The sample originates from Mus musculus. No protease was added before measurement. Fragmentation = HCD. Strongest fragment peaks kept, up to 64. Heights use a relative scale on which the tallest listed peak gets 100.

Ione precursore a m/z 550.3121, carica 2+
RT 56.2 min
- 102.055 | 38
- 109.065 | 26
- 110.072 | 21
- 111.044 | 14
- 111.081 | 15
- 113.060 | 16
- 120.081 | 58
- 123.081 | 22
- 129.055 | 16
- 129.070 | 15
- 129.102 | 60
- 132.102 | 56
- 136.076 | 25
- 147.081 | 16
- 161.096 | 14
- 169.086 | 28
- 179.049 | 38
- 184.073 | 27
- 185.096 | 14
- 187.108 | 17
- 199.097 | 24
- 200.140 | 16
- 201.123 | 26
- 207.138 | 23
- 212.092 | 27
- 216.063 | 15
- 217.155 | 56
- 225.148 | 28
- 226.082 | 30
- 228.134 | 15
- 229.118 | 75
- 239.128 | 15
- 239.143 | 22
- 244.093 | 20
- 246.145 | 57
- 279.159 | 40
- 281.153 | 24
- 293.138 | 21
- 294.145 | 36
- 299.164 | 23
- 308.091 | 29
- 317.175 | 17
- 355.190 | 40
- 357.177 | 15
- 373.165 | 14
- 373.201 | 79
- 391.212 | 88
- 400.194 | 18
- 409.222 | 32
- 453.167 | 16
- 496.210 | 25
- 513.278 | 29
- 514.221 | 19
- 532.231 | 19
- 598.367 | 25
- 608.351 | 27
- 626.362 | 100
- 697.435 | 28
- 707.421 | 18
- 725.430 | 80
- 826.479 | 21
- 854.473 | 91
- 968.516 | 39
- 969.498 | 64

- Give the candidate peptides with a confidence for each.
  ENRLIVENL
P(correct): 99%

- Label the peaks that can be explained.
  a1	102.055
y1	132.102
b2-H2O	226.082
y2-H2O	228.134
y2-NH3	229.118
b2	244.093
y2	246.145
y3-H2O	357.177
b3	400.194
b4	513.278
a5	598.367
b5-H2O	608.351
b5	626.362
a6	697.435
b6-H2O	707.421
b6	725.430
a7	826.479
b7	854.473
b8	968.516

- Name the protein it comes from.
  Serine/arginine-rich splicing factor 5 (Srsf5, O35326), residues 107 to 115.